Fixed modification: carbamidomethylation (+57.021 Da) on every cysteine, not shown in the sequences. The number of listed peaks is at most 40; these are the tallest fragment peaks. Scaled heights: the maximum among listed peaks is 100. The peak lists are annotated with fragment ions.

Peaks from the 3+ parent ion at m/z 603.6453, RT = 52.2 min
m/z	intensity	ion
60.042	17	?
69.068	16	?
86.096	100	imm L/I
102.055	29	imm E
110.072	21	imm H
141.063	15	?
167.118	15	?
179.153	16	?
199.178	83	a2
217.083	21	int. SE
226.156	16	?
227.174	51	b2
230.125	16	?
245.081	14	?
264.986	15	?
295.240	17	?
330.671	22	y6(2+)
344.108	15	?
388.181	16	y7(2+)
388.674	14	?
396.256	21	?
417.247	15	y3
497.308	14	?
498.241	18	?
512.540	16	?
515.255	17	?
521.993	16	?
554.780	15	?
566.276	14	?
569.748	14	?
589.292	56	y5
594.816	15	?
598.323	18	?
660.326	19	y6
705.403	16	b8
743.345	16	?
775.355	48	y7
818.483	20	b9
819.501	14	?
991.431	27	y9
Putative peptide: LLVGHGAGISEN(deam)AGDELR (prob. 0.90)
Modifications: deamidation on N12 | Precursor mass error: +4.2 ppm | Share of listed intensity explained: 58% | Bonds covered: 7 of 17 | Residues whose order the peaks leave open: V3-G8, S10-E11, G14-D15, E16-R18

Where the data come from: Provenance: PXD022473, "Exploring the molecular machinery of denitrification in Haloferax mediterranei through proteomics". Taxonomy: Haloferax mediterranei ATCC 33500. Conditions of this sample: strain: R-4 (ATCC 33500); material: membrane fraction (detergent micelles); genotype: wild type; treatment: anaerobic with 50 mM nitrate (denitrifying); time: 6 days anaerobic incubation; medium: 20% salt water with 0.5% yeast extract; extract: Triton X-100 solubilised membrane proteins; method: reversed-phase peptide LC, positive ESI QTOF, Auto MS/MS. Digestion was done with trypsin. Fragmentation was carried out by CID.